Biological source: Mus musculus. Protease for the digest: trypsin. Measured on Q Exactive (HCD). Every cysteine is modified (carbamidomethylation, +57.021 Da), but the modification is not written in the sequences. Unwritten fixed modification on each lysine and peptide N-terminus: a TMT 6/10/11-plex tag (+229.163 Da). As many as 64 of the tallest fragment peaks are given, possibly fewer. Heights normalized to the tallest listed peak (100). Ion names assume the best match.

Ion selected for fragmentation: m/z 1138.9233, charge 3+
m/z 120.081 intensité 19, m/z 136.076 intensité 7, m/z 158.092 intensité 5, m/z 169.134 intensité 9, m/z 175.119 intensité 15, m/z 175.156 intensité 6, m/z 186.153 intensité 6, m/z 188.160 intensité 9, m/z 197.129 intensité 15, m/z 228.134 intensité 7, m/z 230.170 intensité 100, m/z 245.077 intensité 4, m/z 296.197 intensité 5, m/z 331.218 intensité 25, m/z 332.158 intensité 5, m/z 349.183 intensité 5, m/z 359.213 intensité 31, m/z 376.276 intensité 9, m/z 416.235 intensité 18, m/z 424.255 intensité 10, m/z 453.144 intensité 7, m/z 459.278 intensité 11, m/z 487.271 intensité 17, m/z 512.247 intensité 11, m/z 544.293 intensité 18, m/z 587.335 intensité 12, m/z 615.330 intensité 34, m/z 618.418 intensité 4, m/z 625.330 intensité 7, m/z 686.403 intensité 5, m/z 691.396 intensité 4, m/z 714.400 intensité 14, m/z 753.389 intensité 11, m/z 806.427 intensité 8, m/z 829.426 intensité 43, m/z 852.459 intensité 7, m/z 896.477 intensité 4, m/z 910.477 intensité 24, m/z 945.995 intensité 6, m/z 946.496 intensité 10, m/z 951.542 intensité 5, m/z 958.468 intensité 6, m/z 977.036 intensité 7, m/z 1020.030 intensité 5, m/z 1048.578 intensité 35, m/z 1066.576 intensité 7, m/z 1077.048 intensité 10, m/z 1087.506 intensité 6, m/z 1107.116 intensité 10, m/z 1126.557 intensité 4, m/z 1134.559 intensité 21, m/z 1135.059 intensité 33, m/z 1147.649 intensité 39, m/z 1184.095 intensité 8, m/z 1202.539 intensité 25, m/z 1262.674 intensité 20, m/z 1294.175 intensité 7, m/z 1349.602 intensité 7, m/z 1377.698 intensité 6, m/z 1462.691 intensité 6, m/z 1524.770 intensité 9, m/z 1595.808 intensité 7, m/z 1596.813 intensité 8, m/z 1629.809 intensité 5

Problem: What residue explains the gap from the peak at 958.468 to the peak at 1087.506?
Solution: The spacing comes out at 129.038. That corresponds to glutamate (E), residue mass 129.043.

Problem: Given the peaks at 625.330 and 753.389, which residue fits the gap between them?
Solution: Delta = 128.059; match: glutamine (Q) (residue mass 128.059).

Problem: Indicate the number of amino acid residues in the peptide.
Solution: 27 amino acid residues.

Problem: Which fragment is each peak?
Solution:
y1 +R: 175.119
y3 +SS: 349.183
y4 +Y: 512.247
y5 +I: 625.330
y6 +Q: 753.389
y7 +V: 852.459
y9 +PV: 1048.578
y10 +V: 1147.649
y11 +D: 1262.674
y12 +D: 1377.698
y13 +F: 1524.770
y14 +A: 1595.808
y15++ +K: 977.036
y17++ +FI: 1107.116
b1 +E: 359.213
b2 +G: 416.235
b3 +A: 487.271
b4 +G: 544.293
b5 +A: 615.330
b6 +V: 714.400
b7 +D: 829.426
b8 +E: 958.468
b9 +E: 1087.506
b10 +D: 1202.539
b11 +F: 1349.602
b12 +I: 1462.691
b13++ +K: 910.477
b14++ +A: 945.995
b16++ +FD: 1077.048
b17++ +D: 1134.559
b18++ +V: 1184.095
y1-NH3: 158.092
y3-NH3: 332.158
a1: 331.218
a3: 459.278
a5: 587.335
a6: 686.403
internal-VP-CO: 169.134
internal-VP: 197.129
internal-VQ: 228.134
internal-DE: 245.077
internal-VPV: 296.197
internal-PVVQ: 424.255
internal-FIK: 618.418
internal-KAFD: 691.396
imm F: 120.081
imm Y: 136.076
tag ion: 230.170
b14++ isotope: 946.496
b17++ isotope: 1135.059
y14 isotope: 1596.813

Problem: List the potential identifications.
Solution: EGAGAVDEEDFIKAFDDVPVVQIYSSR 99%

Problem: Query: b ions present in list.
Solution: b1, b2, b3, b4, b5, b6, b7, b8, b9, b10, b11, b12, b13, b14, b16, b17 and b18.

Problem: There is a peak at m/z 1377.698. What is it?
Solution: mz=1377.698; ion=y12; description=the last 12 residues (DDVPVVQIYSSR), charge 1+

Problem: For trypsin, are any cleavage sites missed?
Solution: 1 missed, following K13.

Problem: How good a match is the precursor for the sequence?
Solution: The theoretical value, m/z 1138.9205, yields a relative error of +2.5 ppm.